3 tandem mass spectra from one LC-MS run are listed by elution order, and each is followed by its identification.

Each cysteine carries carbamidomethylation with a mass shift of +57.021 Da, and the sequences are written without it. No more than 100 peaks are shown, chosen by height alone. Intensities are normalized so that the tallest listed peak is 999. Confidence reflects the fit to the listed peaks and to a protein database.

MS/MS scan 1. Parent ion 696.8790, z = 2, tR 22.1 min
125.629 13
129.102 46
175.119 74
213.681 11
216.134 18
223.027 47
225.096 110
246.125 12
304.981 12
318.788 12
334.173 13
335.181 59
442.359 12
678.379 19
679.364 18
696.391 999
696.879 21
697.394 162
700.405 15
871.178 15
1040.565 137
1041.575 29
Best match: HSKPGSVPIVSER, fairly high, 90%
Bonds covered: 4 of 12; Protein: DDB1- and CUL4-associated factor 13 (Dcaf13, Q6PAC3); Residues whose order the peaks leave open: H1-S2, P4-V7, P8-E12
Fragment annotation: 175.119 is y1; 216.134 is SK internal; 225.096 is b2; 335.181 is b3-H2O; 696.879 is prec++; 700.405 is y6; 1040.565 is y10; 1041.575 is y10 M+1

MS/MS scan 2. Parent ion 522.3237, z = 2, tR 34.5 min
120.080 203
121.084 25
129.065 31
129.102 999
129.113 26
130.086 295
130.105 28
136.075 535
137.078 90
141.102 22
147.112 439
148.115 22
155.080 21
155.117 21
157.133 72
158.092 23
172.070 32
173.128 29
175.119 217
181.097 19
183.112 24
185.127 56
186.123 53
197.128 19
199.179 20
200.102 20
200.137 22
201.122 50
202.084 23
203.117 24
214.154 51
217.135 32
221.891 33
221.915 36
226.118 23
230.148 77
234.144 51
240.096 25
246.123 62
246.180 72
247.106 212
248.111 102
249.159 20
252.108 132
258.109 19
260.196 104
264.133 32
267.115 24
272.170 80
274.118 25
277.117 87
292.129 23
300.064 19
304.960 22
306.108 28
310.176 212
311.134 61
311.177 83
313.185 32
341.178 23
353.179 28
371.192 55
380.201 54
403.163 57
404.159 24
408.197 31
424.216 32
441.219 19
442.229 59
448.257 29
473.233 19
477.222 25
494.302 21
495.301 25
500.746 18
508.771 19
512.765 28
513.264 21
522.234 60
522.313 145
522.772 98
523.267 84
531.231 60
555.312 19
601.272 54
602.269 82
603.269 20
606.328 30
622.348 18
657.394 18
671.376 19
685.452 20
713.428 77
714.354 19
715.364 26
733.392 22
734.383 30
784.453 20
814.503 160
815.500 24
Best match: TKEQLAILK, high, 99%
Bonds covered: 5 of 8; Protein: Homeobox and leucine zipper protein Homez (Homez, Q80W88); Residues whose order the peaks leave open: T1-K2, Q4-A6
Fragment annotation: 129.102 is y1-H2O; 130.086 is y1-NH3; 130.105 is y1-H2O M+1; 147.112 is y1; 148.115 is y1 M+1; 230.148 is b2; 260.196 is y2; 341.178 is b3-H2O; 671.376 is b6; 685.452 is y6; 784.453 is b7; 814.503 is y7; 815.500 is y7 M+1

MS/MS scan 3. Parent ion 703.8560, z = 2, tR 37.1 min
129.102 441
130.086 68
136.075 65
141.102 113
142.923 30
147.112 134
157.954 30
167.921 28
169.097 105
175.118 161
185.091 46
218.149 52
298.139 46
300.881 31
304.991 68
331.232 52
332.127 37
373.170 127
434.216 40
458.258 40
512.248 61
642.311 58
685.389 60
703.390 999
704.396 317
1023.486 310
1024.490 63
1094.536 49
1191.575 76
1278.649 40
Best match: KSPAPTYLDMQR, fairly high, 90%
Bonds covered: 5 of 11; Protein: Zinc finger protein 217 (Zfp217, Q3U0X6); Residues whose order the peaks leave open: K1-S2, P5-D9, M10-Q11
Fragment annotation: 136.075 is Imm-Y; 175.118 is y1; 434.216 is y3; 512.248 is y8++; 1023.486 is y8; 1024.490 is y8 M+1; 1094.536 is y9; 1191.575 is y10

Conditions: The biological source of the sample is Mus musculus. The sample: material: male germ cells; fraction: fraction 3. Digestion was done with trypsin. The peptide ions were fragmented by HCD; the mass spectrometer was Q Exactive HF.